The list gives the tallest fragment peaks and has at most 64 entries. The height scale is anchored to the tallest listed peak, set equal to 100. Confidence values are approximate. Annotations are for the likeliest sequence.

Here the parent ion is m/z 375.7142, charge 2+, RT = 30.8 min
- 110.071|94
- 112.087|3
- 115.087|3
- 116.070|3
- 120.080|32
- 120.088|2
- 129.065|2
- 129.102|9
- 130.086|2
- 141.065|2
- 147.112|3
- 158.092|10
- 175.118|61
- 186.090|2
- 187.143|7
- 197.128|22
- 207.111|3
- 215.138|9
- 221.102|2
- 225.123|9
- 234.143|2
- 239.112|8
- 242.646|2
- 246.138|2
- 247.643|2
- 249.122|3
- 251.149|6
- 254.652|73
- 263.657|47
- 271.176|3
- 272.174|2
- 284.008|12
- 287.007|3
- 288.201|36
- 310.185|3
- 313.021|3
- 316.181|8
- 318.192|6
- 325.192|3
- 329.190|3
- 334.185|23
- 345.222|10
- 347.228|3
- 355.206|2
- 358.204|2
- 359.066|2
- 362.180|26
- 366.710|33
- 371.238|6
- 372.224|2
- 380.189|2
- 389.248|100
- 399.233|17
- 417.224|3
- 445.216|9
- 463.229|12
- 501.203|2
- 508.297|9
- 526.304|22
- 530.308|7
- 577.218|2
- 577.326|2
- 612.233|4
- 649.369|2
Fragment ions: {"175.118": "y1 +R", "288.201": "y2 +L", "389.248": "y3 +T", "526.304": "y4 +H", "263.657": "y4 2+", "225.123": "b2 +[Gln->pyro-Glu]-QL", "362.180": "b3 +H", "463.229": "b4 +T", "158.092": "y1-NH3", "271.176": "y2-NH3", "371.238": "y3-H2O", "372.224": "y3-NH3", "508.297": "y4-H2O", "254.652": "y4-H2O 2+", "207.111": "b2-H2O", "445.216": "b4-H2O", "197.128": "a2", "334.185": "a3", "366.710": "precursor-H2O 2+", "187.143": "internal TL-CO", "215.138": "internal TL", "221.102": "internal HT-H2O", "239.112": "internal HT", "251.149": "internal LH", "110.071": "imm(H)", "112.087": "imm(R-NH3)"}
Peptide call: [Gln->pyro-Glu]-QLHTLR [90%]
Chemical formula: C33H55N11O9; Calculated monoisotopic mass: 749.4184 Da; Explained intensity: 78%; Neutral mass: 749.414 Da; Residues the ladder does not order: Q1-L2

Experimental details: The sample derives from Homo sapiens. The protease used was trypsin. Fragmented by HCD.